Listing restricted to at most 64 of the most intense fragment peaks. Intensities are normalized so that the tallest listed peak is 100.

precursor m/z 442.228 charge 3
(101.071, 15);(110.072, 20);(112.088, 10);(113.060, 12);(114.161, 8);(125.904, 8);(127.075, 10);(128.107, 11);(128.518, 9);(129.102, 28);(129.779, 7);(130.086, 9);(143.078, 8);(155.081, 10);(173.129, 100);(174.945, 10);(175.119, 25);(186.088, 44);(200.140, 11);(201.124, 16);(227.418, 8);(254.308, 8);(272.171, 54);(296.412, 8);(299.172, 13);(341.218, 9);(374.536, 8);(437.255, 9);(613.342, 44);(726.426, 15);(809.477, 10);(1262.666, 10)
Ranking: no confident match
Neutral mass: 1323.662 Da

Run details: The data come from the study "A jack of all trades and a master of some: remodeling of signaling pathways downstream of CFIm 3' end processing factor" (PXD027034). Taxon: Homo sapiens. The sample: material: cultured cells (cell line). Measurements were performed with Q Exactive HF as the instrument.